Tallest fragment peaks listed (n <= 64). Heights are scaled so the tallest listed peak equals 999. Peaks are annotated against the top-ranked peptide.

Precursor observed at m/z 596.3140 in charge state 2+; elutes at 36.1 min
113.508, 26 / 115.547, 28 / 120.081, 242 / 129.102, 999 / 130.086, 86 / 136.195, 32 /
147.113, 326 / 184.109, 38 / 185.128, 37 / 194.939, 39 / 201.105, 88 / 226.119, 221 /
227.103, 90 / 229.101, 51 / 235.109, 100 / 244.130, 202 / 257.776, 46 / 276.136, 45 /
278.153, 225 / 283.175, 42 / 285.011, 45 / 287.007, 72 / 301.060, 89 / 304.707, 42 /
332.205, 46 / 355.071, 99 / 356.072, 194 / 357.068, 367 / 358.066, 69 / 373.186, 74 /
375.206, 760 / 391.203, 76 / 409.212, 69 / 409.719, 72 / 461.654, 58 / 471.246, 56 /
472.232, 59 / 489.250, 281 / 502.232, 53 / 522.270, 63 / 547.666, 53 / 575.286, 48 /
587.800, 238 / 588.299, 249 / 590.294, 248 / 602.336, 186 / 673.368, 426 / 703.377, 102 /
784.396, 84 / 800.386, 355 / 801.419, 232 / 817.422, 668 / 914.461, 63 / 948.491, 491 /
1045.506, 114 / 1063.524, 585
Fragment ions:
147.113: y1
278.153: y2
375.206: y3
489.250: y4
602.336: y5
673.368: y6
801.419: y7
948.491: y8
1063.524: y9
244.130: b2
391.203: b3
590.294: b5
703.377: b6
817.422: b7
409.212: b7^2+
914.461: b8
1045.506: b9
129.102: y1-18
130.086: y1-17
784.396: y7-17
226.119: b2-18
227.103: b2-17
373.186: b3-18
502.232: b4-17
800.386: b7-17
587.800: precursor-17^2+
185.128: internal-AL
201.105: internal-PM-28
229.101: internal-PM
276.136: internal-FQ
120.081: imm F
588.299: precursor-17^2+ 13C
Best candidate: KDFQALNPMK
Certainty: high, 99%
Other contenders: none close
Mods: none; Calculated monoisotopic mass: 1190.6118 Da; Error: +1.4 ppm; Observed mass: 1190.613 Da; Stretches of unproven order: none

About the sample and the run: This one is from Homo sapiens. Fragmentation technique: HCD.